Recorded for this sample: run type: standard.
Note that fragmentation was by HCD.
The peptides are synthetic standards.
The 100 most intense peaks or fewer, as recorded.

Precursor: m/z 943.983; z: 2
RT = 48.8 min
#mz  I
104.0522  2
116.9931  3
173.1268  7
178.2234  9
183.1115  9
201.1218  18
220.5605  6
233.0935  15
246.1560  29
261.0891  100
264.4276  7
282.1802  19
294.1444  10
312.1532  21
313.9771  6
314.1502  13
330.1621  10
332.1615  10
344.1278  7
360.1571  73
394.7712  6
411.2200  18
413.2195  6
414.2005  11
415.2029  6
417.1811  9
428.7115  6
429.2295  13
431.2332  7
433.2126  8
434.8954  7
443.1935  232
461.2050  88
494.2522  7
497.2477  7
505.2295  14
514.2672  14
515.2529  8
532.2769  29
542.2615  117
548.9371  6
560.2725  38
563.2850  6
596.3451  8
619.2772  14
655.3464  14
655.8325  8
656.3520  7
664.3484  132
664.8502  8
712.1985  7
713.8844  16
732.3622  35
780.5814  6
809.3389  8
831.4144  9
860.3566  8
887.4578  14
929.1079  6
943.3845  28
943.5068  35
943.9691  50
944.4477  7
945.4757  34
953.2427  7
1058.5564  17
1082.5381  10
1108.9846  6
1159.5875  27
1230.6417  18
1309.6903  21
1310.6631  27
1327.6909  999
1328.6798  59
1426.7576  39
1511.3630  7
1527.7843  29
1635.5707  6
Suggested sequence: MEVTVPATLNVLNGSDAR, probability 0.99
Chemical formula: C79H135N23O28S
Matched intensity: 79%
Cleavages seen: 10 of 17
Observed mass: 1885.951 Da
Order not shown by the fragments: M1-E2, A7-T8, L9-V11, G14-D16, A17-R18
Assigned peaks:
- 1327.6909: y13
- 443.1935: b4-H2O
- 664.3484: y13^2
- 542.2615: b5-H2O
- 261.0891: b2
- 461.2050: b4
- 360.1571: b3
- 1426.7576: y14
- 560.2725: b5
- 732.3622: y7
- 532.2769: a5
- 246.1560: y2
- 1310.6631: y13-NH3
- 1309.6903: y13-H2O
- 312.1532: internal-EVT-H2O
- 201.1218: internal-VT
- 1230.6417: y12
- 1058.5564: y10
- 713.8844: y14^2
- 233.0935: a2
- 619.2772: y6
- 505.2295: y5
- 655.3464: y13-H2O^2
- 429.2295: internal-EVTV
- 330.1621: internal-EVT
- 332.1615: a3
- 183.1115: internal-VT-H2O
- 433.2126: a4
- 655.8325: y13-NH3^2
- 664.8502: y13^2+i
- 173.1268: internal-VT-CO
- 104.0522: M immonium